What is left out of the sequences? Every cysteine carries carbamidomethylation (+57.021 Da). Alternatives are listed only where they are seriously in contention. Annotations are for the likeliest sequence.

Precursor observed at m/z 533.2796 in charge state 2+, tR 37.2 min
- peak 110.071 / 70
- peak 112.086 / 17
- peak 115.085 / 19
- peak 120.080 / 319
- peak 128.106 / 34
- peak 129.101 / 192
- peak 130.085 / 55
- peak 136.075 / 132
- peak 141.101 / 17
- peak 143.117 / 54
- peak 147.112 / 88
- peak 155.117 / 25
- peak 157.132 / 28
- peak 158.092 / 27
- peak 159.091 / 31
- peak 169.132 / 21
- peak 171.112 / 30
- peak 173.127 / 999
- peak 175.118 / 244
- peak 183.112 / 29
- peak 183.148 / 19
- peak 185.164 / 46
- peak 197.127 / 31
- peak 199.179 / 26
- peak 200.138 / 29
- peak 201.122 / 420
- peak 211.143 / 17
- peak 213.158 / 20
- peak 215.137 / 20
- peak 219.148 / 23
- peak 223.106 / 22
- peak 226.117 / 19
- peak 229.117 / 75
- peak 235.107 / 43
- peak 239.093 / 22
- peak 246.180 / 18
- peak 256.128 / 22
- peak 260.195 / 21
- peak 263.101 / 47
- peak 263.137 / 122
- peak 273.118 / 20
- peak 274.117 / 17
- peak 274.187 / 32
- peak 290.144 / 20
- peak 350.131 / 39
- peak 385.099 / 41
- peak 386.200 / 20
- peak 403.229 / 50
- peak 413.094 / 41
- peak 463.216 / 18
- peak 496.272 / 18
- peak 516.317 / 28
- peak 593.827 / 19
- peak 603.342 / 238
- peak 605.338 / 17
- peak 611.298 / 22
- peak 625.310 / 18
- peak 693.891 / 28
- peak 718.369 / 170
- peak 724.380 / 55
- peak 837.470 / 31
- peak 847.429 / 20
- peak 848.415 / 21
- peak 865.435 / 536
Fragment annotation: 175.118 -> y(1)+; 290.144 -> y(2)+; 403.229 -> y(3)+; 603.342 -> y(5)+; 718.369 -> y(6)+; 865.435 -> y(7)+; 201.122 -> b(2)+; 463.216 -> b(4)+; 158.092 -> y(1)-NH3+; 273.118 -> y(2)-NH3+; 386.200 -> y(3)-NH3+; 847.429 -> y(7)-H2O+; 848.415 -> y(7)-NH3+; 183.112 -> b(2)-H2O+; 173.127 -> a(2)+; 229.117 -> internal ID; 235.107 -> internal FD-CO; 263.101 -> internal FD; 350.131 -> internal FDS; 112.086 -> Imm-R-NH3; 120.080 -> Imm-F
Interpretation: TVFDSIIDR
Match probability: 99%
PTMs: none; Formula: C47H76N12O16; Monoisotopic mass: 1064.5502 Da; Precursor mass error: -5.2 ppm; Matched intensity: 67%; Cleavages seen: 6 of 8

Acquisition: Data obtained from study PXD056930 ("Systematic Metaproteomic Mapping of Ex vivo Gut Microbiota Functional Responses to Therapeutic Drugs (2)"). Sample details: organism: human gut metagenome; material: feces (ex vivo cultured gut microbiota). The peptides come from proteins digested with trypsin. MS/MS on Orbitrap Exploris 480, fragmentation by HCD.